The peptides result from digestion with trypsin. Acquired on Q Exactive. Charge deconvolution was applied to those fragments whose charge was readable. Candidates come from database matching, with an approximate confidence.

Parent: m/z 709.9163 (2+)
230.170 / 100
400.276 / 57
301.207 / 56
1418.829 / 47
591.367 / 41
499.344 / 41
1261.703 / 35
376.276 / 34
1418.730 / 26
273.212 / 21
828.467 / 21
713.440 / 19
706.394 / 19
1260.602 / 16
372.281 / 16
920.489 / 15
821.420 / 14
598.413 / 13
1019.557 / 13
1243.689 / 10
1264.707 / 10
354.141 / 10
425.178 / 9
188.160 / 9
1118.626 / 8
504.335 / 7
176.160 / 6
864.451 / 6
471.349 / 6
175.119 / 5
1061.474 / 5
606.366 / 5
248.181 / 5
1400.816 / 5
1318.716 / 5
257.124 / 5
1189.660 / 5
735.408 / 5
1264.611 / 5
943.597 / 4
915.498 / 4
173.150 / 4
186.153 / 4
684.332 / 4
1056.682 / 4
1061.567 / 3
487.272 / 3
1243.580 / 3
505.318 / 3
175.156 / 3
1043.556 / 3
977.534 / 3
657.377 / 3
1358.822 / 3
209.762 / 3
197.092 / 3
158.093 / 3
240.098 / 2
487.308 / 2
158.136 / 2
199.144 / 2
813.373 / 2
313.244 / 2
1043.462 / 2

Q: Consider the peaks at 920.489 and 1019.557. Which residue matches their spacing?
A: They sit 99.068 apart, and that matches valine (V) (residue mass 99.068).

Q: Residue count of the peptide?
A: Its length is 9 residues.

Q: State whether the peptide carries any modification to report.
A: Modified: yes (a TMT 6/10/11-plex tag on the N-terminus and a TMT 6/10/11-plex tag on K9).

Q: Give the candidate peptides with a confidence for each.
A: [TMT6plex]-AVVVDDSQK[TMT6plex], 99%

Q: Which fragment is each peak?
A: int(VV) at 199.144, whole tag at 230.170, a1 at 273.212, b1 at 301.207, a2 at 372.281, y1 at 376.276, b2 at 400.276, a3 at 471.349, y2-NH3 at 487.308, b3 at 499.344, y2 at 504.335, y3 at 591.367, b4 at 598.413, y4 at 706.394, b5 at 713.440, y5 at 821.420, b6 at 828.467, b7 at 915.498, y6 at 920.489, y7 at 1019.557, b8 at 1043.556, y8 at 1118.626, p at 1418.829

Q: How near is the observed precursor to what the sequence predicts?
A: Theoretical m/z = 709.9164, thus error = -0.1 ppm.